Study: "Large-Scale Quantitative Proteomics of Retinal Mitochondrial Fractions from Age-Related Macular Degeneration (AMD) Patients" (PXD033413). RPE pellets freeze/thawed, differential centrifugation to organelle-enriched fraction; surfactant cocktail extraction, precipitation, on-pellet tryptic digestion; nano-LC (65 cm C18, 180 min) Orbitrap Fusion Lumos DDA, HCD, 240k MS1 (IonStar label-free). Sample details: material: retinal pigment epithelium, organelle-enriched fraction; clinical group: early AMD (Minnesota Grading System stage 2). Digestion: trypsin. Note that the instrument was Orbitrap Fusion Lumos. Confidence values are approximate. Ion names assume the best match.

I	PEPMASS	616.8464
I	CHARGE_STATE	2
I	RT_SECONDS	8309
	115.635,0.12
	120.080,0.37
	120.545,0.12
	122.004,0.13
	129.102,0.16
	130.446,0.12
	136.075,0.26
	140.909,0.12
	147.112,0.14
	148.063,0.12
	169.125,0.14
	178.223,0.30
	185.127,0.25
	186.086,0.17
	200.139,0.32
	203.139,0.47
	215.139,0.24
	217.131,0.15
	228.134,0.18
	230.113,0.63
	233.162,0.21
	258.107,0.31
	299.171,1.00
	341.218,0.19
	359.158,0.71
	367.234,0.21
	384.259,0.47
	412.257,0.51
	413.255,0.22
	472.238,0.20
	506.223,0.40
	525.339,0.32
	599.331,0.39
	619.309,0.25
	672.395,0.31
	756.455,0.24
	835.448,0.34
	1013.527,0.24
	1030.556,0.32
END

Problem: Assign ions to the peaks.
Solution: 203.139 (y2), 185.127 (b2), 299.171 (b3), 412.257 (b4), 525.339 (b5), 1030.556 (b9), 1013.527 (b9-NH3), 384.259 (a4), 341.218 (internal-NIL), 359.158 (internal-TQE), 472.238 (internal-TQEL), 506.223 (internal-FTQE), 120.080 (immonium F)

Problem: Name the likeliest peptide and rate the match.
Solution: LANILFTQELA
Confidence: near certain, 99%
Competing matches: none

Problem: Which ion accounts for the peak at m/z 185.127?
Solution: mz=185.127; ion=b2; description=the first 2 residues (LA), charge 1+